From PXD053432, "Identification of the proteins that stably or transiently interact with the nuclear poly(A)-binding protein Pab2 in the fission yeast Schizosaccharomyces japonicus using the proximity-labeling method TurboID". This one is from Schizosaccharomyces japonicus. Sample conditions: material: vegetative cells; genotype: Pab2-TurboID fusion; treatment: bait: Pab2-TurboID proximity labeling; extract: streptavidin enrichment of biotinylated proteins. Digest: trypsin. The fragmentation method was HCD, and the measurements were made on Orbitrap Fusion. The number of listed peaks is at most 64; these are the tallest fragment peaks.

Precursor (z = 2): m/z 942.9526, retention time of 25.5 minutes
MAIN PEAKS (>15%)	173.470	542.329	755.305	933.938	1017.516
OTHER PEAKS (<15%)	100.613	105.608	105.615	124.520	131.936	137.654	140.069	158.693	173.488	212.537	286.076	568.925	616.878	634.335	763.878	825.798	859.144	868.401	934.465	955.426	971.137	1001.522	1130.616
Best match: MVEEEHLSSATEPVQAK (90%)
Molecular formula: C79H129N21O30S
Share of listed intensity explained: 35%
Bond coverage: 5 of 16
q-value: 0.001
Source protein: GYF domain-containing protein (mpd2, B6K087)
Location: 472-488
Precursor neutral mass: 1883.891 Da
Labelled peaks: 542.329 y5, 1017.516 y10, 1130.616 y11, 634.335 y12(2+), 755.305 b6, 868.401 b7, 955.426 b8, 933.938 precursor-18(2+)